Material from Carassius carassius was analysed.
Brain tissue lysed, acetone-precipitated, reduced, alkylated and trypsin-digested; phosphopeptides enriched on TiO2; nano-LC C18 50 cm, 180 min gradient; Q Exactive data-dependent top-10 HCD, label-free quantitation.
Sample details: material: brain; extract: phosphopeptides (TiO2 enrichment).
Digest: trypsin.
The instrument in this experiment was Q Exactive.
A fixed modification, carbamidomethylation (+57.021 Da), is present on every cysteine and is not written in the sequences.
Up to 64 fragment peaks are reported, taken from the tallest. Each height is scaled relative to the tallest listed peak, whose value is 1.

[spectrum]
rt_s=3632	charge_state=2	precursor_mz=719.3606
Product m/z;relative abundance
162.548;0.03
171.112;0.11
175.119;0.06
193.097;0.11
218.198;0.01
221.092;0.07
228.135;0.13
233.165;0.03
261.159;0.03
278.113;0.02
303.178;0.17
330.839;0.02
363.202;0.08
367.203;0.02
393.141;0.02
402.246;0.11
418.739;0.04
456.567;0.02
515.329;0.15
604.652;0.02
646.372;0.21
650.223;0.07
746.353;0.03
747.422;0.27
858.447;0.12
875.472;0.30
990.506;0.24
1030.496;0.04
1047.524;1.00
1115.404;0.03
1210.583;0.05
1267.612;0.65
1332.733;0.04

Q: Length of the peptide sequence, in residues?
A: Its length is 13 residues.

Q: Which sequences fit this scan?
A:
1. AVGYGDQTMLVQR: 99%

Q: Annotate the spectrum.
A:
| m/z | ion |
|---|---|
| 175.119 | y1 |
| 303.178 | y2 |
| 402.246 | y3 |
| 515.329 | y4 |
| 646.372 | y5 |
| 747.422 | y6 |
| 875.472 | y7 |
| 990.506 | y8 |
| 1047.524 | y9 |
| 1210.583 | y10 |
| 1267.612 | y11 |
| 171.112 | b2 |
| 228.135 | b3 |
| 858.447 | y7-NH3 |
| 1030.496 | y9-NH3 |
| 193.097 | int(GY-CO) |
| 221.092 | int(GY) |
| 278.113 | int(GYG) |
| 393.141 | int(GYGD) |

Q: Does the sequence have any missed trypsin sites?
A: No site was missed.

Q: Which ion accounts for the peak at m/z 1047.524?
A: You are looking at y9 at m/z 1047.524, which corresponds to the last 9 residues (GDQTMLVQR), charge 1+.

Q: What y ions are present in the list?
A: y1, y2, y3, y4, y5, y6, y7, y8, y9, y10 and y11.

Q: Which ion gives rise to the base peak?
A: At m/z 1047.524: y9, corresponding to the last 9 residues (GDQTMLVQR), charge 1+.